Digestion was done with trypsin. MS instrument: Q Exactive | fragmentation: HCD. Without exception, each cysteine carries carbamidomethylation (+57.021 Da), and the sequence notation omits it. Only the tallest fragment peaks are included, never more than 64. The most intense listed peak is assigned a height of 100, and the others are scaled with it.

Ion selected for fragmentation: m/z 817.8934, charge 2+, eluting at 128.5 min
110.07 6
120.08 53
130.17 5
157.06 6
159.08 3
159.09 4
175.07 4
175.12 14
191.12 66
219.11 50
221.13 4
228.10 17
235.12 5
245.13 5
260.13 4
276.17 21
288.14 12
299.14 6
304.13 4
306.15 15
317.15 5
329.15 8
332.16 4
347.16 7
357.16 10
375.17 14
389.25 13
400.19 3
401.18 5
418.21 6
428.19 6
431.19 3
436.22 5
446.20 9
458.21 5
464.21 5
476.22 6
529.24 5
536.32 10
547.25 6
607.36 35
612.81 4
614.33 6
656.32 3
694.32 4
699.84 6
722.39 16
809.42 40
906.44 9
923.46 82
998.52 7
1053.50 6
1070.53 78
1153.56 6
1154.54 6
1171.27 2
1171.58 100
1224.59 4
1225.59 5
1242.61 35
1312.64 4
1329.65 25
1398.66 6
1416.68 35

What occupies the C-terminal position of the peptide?
Arginine [R].

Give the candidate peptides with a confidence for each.
AFSSATFNSDAFITR - very high, 99%

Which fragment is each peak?
y1 = 175.12, y2 = 276.17, y3 = 389.25, y4 = 536.32, y5 = 607.36, y6 = 722.39, y7 = 809.42, y8 = 923.46, y9 = 1070.53, y10 = 1171.58, y11 = 1242.61, y12 = 1329.65, y13 = 1416.68, b2 = 219.11, b3 = 306.15, b5 = 464.21, y9-NH3 = 1053.50, y10-H2O = 1153.56, y10-NH3 = 1154.54, y11-NH3 = 1225.59, y11-H2O++ = 612.81, y12-H2O++ = 656.32, y13-H2O = 1398.66, y13-H2O++ = 699.84, b3-H2O = 288.14, b4-H2O = 375.17, b5-H2O = 446.20, b6-H2O = 547.25, b7-H2O = 694.32, a2 = 191.12, a5 = 436.22, int SS-H2O = 157.06, int SA = 159.08, int SS = 175.07, int SAT = 260.13, imm F = 120.08

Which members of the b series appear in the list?
b2, b3 and b5.

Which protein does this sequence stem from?
Ran GTPase-activating protein 1 (RCJMB04_19c24, Q5ZJD2, Gallus gallus), residues 494 to 508.

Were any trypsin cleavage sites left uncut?
Zero missed sites.

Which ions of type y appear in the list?
y1, y2, y3, y4, y5, y6, y7, y8, y9, y10, y11, y12 and y13.